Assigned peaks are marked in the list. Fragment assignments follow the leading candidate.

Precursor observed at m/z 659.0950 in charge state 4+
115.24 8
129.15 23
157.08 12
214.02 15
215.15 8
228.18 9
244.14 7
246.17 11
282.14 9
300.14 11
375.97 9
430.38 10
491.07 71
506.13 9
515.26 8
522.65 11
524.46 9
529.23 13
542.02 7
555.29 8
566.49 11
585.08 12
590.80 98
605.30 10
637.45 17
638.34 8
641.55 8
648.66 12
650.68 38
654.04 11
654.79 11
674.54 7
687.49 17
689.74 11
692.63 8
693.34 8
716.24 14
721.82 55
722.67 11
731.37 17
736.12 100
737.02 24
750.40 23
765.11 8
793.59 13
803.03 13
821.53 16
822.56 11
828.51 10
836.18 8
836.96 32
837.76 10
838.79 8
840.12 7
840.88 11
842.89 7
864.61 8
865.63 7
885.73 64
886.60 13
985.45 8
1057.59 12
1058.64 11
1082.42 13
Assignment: no confident match
Neutral mass: 2632.351 Da

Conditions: The origin of the sample is Methylorubrum extorquens PA1. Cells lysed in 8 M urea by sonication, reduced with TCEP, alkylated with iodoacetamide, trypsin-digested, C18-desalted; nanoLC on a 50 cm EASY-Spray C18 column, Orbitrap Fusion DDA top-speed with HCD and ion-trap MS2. Conditions of this sample: strain: PA1; material: bacterial cells; setting: in planta (Arabidopsis thaliana phyllosphere). Enzymatic digestion was performed using trypsin. Note that the data were acquired on Orbitrap Fusion with HCD fragmentation. Fragment m/z values are accurate only to about 0.5.